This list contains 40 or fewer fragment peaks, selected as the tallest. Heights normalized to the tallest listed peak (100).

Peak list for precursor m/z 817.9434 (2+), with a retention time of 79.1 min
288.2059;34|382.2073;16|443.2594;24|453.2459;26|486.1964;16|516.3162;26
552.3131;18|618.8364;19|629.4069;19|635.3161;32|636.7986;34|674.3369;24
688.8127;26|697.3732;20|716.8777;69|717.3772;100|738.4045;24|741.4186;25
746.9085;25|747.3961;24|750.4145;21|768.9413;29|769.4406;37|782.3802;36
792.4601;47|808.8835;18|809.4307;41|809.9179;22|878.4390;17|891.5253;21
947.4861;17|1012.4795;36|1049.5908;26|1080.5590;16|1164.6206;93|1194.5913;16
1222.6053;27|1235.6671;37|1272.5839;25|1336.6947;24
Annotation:
mz,ion
288.2059,y2
382.2073,b5-H2O
453.2459,b6-H2O
516.3162,y4
629.4069,y5
697.3732,y13(2+)
738.4045,y14-NH3(2+)
746.9085,y14(2+)
792.4601,y6
809.4307,p-NH3(2+)
891.5253,y7
1049.5908,y9
1164.6206,y10
1235.6671,y11
1336.6947,y12
Proposed sequence: AAVGTAN(deam)GTVYLLDLR, high, 99%
Modified residues: deamidation on N7
Formula: C72H119N19O24
Monoisotopic mass: 1633.8675 Da
Precursor mass error: +2.9 ppm
Share of listed intensity explained: 40%
Bond coverage: 11 of 15
Source protein: Telomerase protein component 1 (TEP1, Q99973)
Location: 1691-1706
Residues whose order the peaks leave open: G8-T9, L13-D14, L15-R16

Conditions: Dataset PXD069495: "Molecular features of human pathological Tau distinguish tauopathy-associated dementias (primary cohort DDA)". Organism of origin: Homo sapiens. Experimental condition: material: cerebral cortex; clinical group: Alzheimer disease; extract: sarkosyl-insoluble fraction. Enzyme: trypsin. Run on timsTOF Pro.